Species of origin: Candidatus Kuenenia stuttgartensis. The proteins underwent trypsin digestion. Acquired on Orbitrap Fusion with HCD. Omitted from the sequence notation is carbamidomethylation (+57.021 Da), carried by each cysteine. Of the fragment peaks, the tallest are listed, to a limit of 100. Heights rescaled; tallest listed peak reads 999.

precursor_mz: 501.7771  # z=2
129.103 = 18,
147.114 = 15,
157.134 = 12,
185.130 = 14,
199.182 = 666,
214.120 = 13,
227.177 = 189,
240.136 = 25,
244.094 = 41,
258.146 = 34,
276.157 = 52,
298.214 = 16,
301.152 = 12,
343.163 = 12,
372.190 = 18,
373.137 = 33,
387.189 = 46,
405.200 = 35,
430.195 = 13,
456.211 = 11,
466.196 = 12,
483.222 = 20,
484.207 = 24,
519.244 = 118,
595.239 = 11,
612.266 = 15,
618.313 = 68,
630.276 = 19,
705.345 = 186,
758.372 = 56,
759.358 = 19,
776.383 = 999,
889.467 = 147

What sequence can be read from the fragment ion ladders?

Precursor (2+) at m/z 501.7771: neutral mass 1001.540 Da.

y-ion series, C-terminus onward, starting at 19.018 (water plus a proton):
y1 147.114: +128.096 = K
y2 276.157: +129.043 = E
y3 405.200: +129.043 = E
y4 519.244: +114.044 = N
y5 618.313: +99.069 = V
y6 705.345: +87.032 = S
y7 776.383: +71.038 = A
y8 889.467: +113.084 = L/I
MH+ minus the last y ion: 113.08 = L/I

The b series goes from the N-terminus, and its starting value is a proton (1.007):
b2 227.177: +226.170 = a mass that would fit L/I + L/I
b3 298.214: +71.037 = A

The matched peptide is IIASVNEEK, calculated mass 1001.539 Da. Note that the steps do not separate L from I.

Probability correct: 99%
Peaks accounted for: y1 = 147.114 | y2 = 276.157 | y3 = 405.200 | y4 = 519.244 | y5 = 618.313 | y6 = 705.345 | y7 = 776.383 | y8 = 889.467 | b2 = 227.177 | b3 = 298.214 | y1-H2O = 129.103 | y2-H2O = 258.146 | y3-H2O = 387.189 | y7-H2O = 758.372 | y7-NH3 = 759.358 | a2 = 199.182 | IA-CO internal = 157.134 | IA internal = 185.130 | VN internal = 214.120 | NE internal = 244.094 | SVN internal = 301.152 | VNE internal = 343.163 | ASVN internal = 372.190 | NEE internal = 373.137 | SVNE internal = 430.195